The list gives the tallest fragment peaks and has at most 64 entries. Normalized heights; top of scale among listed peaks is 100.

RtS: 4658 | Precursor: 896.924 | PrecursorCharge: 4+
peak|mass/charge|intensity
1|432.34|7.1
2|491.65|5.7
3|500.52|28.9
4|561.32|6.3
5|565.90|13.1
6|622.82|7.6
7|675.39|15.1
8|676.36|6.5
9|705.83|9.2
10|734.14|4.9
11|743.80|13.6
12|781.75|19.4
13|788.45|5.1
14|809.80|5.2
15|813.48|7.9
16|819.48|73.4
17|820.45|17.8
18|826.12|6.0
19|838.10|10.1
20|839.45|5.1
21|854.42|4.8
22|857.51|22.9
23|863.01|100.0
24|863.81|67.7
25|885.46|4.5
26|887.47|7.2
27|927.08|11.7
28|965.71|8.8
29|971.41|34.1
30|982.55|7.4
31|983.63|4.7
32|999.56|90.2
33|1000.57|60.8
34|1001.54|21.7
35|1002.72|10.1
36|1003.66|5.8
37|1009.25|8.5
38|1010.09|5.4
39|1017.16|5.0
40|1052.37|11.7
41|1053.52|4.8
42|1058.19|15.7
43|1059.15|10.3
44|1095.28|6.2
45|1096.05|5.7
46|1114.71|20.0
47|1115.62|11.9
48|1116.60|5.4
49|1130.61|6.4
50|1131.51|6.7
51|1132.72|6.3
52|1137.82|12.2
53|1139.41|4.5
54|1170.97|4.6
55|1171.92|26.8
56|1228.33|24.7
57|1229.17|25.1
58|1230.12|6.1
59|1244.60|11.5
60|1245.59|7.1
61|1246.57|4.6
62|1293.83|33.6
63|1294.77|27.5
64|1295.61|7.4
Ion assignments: 432.34 y3, 561.32 y4, 675.39 y5, 788.45 y6, 999.56 y8, 500.52 y8 2+, 1130.61 y9, 565.90 y9 2+, 1244.60 y10, 1171.92 y29 3+, 1058.19 b18 2+, 705.83 b18 3+, 1114.71 b19 2+, 1170.97 b20 2+, 1228.33 b21 2+, 819.48 b21 3+, 1293.83 b22 2+, 863.01 b22 3+, 1137.82 b29 3+, 885.46 y7-NH3, 887.47 b8-NH3, 676.36 y5 iso1, 1000.57 y8 iso1, 1245.59 y10 iso1
Sequence: ADAQQN[Deamidated]KFNKDQQSAFYEILNMPNLNEEQR
Confidence in the match: 25%
Competing matches: ADAQQNKFNKDQQ[Deamidated]SAFYEILNMPNLNEEQR (10%); ADAQQNKFNKDQ[Deamidated]QSAFYEILNMPNLNEEQR (10%); ADAQQ[Deamidated]NKFNKDQQSAFYEILNMPNLNEEQR (10%); anything else (45%)

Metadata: Sample organism: Homo sapiens. Sample conditions: material: breast cancer cell line chromatin; extract: chromatin immunoprecipitation (RIME). Peptides were produced with trypsin as the protease. For these measurements the instrument was LTQ Orbitrap Velos and fragmentation was done by CID. Fragments were measured at unit resolution, so match them within 0.5 m/z.